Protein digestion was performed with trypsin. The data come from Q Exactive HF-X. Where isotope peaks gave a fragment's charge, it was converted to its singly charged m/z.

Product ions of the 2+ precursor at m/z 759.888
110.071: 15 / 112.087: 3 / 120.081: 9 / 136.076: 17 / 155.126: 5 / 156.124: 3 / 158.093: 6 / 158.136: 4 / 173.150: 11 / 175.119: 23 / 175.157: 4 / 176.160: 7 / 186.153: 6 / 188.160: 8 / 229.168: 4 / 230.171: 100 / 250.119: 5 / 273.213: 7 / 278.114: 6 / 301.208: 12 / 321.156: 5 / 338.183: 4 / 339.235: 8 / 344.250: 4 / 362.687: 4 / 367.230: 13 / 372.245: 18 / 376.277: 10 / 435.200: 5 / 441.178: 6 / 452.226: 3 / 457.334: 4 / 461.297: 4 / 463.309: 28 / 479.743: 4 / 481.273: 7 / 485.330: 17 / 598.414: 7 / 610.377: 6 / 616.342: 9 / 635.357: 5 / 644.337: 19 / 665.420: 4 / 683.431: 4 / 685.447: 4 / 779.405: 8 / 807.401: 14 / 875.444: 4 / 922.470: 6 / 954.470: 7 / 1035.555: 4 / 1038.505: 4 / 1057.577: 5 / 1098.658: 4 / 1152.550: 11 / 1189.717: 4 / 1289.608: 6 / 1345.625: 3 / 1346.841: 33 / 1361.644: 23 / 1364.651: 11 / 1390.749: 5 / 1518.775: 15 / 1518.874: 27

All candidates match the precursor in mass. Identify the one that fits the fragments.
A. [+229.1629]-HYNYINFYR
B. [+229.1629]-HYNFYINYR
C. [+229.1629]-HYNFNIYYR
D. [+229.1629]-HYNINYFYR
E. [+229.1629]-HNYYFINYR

E

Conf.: 99%
Assigned peaks: [(175.119, "y1"), (338.183, "y2"), (452.226, "y3"), (875.444, "y6"), (1038.505, "y7"), (1152.550, "y8"), (367.230, "b1"), (481.273, "b2"), (644.337, "b3"), (807.401, "b4"), (954.470, "b5"), (158.093, "y1-NH3"), (321.156, "y2-NH3"), (435.200, "y3-NH3"), (339.235, "a1"), (616.342, "a3"), (779.405, "a4"), (1518.775, "p"), (441.178, "int(NYY)"), (110.071, "imm. H"), (112.087, "imm. R-NH3"), (120.081, "imm. F"), (136.076, "imm. Y"), (230.171, "tag ion")]